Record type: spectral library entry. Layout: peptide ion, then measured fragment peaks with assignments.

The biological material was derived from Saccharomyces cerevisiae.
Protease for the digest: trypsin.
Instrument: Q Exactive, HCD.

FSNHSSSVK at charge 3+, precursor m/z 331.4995
70.066 12
72.082 31 imm. V
74.061 34 y1++
84.045 17
84.082 37 imm. K-NH3
86.097 51
87.056 6 imm. N
96.871 5
98.985 10
102.056 11
110.072 10 imm. H
120.081 100 imm. F
129.066 4
129.103 51 y1-H2O
130.087 25 y1-NH3
131.082 11
136.076 5
147.113 83 y1
150.032 5
157.134 9
159.077 4
159.113 7
171.077 4
175.119 14
185.128 9
197.129 10
199.071 5
201.123 7
207.113 4 a2
215.139 5
216.099 8
218.150 32
223.108 4
232.140 5
236.878 6
248.915 5
254.889 6
260.197 5
264.908 10
282.920 19
294.954 4
302.889 5
307.928 7
308.195 5
313.664 7 y6-H2O++
317.219 5
321.685 12
322.671 18 y6++
329.180 5
339.141 4 internal SNH
348.929 5
379.693 7 y7++
405.693 4
414.203 6 y8-H2O++
414.697 16 y8-NH3++
418.230 9
423.210 24 y8++
432.223 6
446.263 13
507.277 7 y5
543.275 6
547.248 5
560.301 13
562.317 5
P(correct): 0.99

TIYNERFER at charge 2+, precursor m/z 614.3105
86.097 14 imm. L/I
101.071 6
112.087 10 imm. R-NH3
129.067 4
129.102 11
136.076 15 imm. Y
147.114 8
153.642 4
158.092 4 y1-NH3
175.119 61 y1
178.052 6
182.263 4
187.128 7
187.144 100 a2
197.128 4 b2-H2O
215.140 40 b2
218.150 5
221.093 4
226.156 6
227.058 5
239.993 4
242.649 4
243.135 6
284.198 13
284.762 3
291.178 5
294.182 11
301.187 12
304.168 12 y2
315.576 4
320.162 8
331.234 6
351.561 4
397.280 7
417.201 5 y6-NH3++
425.711 5 y6++
440.322 6
451.228 9 y3
455.949 3
498.731 7 y7-NH3++
507.245 17 y7++
507.740 6
563.787 8 y8++
592.296 56
597.293 6
605.299 16 parent-H2O++
605.803 28 parent-NH3++
606.295 12
607.336 9 y4
719.344 7 y5-NH3
732.841 5
789.373 10
800.479 6
833.390 12 y6-NH3
888.438 13
911.332 5
953.420 5
987.506 10
996.455 56 y7-NH3
1013.484 8 y7
1025.488 8
1053.499 35 b8
1071.506 7
1072.534 5
P(correct): 0.99

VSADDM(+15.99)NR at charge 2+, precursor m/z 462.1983
70.029 2
70.066 8
72.082 100 imm. V
74.061 3
84.045 6
84.082 15
86.097 8
87.056 5 imm. N
88.040 3 imm. D
96.880 2
101.071 6
102.056 3
110.072 7
115.087 2
129.066 5
129.103 22
129.112 2 imm. R
130.087 5
131.082 8 internal SA-CO
136.076 4
141.103 4
145.097 5
147.113 13
157.061 2
159.077 8 internal SA
159.113 28 a2
169.097 9 b2-H2O
173.092 6
175.119 8 y1
187.072 2 internal AD
187.108 20 b2
202.083 4
240.135 5 b3-H2O
289.161 2 y2
304.661 2
326.172 2
330.146 4
349.118 5
359.029 9
372.200 2 y3-CH4SO
389.179 3
404.264 2
412.661 2 y7++
429.090 5
436.195 4 y3
443.228 3
445.174 5
453.230 6
453.716 11
454.227 4
487.227 4 y4-CH4SO
551.225 13 y4
602.254 5 y5-CH4SO
608.317 2
645.336 4
666.252 15 y5
673.289 13 y6-CH4SO
723.344 2
724.358 3
737.289 22 y6
760.323 13 y7-CH4SO
806.309 2 y7-H2O
824.321 21 y7
826.315 2
P(correct): 0.99

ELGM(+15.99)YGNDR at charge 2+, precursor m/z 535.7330
84.082 11
86.097 48 imm. L/I
102.056 6 a1
110.072 7
124.040 7
129.103 34
130.087 12
136.076 24 imm. Y
141.066 6
147.113 14
166.062 9
175.105 8
175.121 15 y1
185.092 9
185.165 9
188.038 9
197.129 19
203.103 13
205.064 11
215.139 54 a2
225.123 15 b2-H2O
231.132 6
234.145 22
242.186 8
243.134 9 b2
249.160 9
254.151 8
258.124 14
259.130 11
260.197 35
273.134 6
274.138 9
277.155 27
284.103 12
285.106 17
298.176 11
299.062 7
301.130 63
302.133 100
337.188 14
344.197 8
371.154 6
371.206 17
372.210 33
382.669 13
386.159 6 y6++
388.162 11
389.165 25
414.715 8
423.262 8
429.179 16 b4-H2O
461.211 42 y4
494.729 41
500.235 18
506.763 13
507.273 14
513.318 9
517.260 40
542.281 42
591.816 32
624.274 52 y5
648.357 20
764.333 20 y7-CH4SO
828.314 27
P(correct): 0.99